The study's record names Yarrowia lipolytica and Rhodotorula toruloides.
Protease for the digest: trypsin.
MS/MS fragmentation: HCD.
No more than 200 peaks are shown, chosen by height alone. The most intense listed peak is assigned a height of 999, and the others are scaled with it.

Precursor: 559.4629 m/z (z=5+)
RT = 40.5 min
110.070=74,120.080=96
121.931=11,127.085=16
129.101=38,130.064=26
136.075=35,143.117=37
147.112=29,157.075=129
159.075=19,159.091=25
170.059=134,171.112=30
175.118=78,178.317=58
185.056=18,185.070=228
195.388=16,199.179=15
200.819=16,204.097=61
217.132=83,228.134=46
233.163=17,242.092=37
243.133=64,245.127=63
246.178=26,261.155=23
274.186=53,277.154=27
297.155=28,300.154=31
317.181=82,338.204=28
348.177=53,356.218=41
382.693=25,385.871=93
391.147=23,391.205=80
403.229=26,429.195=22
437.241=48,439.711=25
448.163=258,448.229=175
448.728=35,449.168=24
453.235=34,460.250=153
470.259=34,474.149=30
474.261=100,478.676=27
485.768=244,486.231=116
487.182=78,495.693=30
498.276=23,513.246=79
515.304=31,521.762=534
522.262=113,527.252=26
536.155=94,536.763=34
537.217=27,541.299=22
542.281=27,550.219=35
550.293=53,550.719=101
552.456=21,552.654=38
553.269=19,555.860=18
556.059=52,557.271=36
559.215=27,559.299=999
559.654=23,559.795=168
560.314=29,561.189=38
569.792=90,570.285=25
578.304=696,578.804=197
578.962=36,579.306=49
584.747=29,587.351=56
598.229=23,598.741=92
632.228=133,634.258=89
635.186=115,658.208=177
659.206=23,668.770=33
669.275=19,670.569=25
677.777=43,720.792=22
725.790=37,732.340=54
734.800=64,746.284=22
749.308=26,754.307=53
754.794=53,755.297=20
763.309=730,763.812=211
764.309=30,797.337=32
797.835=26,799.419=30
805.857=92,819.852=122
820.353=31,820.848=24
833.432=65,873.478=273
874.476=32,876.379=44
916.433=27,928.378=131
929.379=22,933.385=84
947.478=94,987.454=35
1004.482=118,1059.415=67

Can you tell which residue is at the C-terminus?
Arginine [R].

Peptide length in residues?
23 residues long.

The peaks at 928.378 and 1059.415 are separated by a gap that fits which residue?
The distance between the peaks is 131.037, which fits the residue mass of methionine (M), 131.040.

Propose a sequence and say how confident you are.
{"NYRESYDMHASNGILFNHESPRR": 0.99}

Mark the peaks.
- 763.31: b13++
- 578.30: y9++
- 521.76: y8++
- 763.81: b13++ isotope
- 578.80: y9++ isotope
- 448.23: y7++
- 928.38: b7
- 819.85: b14++
- 522.26: y8++ isotope
- 120.08: imm. F
- 385.87: y9+++
- 598.74: b9++
- 569.79: y9-NH3++
- 634.26: b10++
- 391.21: y6++
- 513.25: y8-NH3++
- 175.12: y1
- 110.07: imm. H
- 1059.42: b8
- 734.80: b12++
- 754.31: b13-H2O++
- 754.79: b13-NH3++
- 348.18: y8+++
- 556.06: precursor-NH3^5
- 579.31: y9++ 2nd isotope
- 677.78: b11++
- 725.79: b12-H2O++
- 143.12: internal GI-CO
- 578.96: y15+++
- 136.08: imm. Y
- 448.73: y7++ isotope
- 668.77: b11-H2O++
- 515.30: y4
- 820.35: b14++ isotope
- 171.11: internal GI
- 799.42: y14++
- 764.31: b13++ 2nd isotope
- 382.69: y6-NH3++
- 439.71: y7-NH3++
- 820.85: b14++ 2nd isotope
- 498.28: y4-NH3
- 929.38: b7 isotope
- 755.30: b13-NH3++ isotope
- 159.08: internal AS
- 669.28: b11-H2O++ isotope
- 555.86: precursor-H2O^5

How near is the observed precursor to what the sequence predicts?
Expected m/z 559.4640; deviation -2.0 ppm.

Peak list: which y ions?
y1, y4, y6, y7, y8, y9, y14 and y15.

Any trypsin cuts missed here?
2, namely after R3 and R22.

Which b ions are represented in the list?
b7, b8, b9, b10, b11, b12, b13 and b14.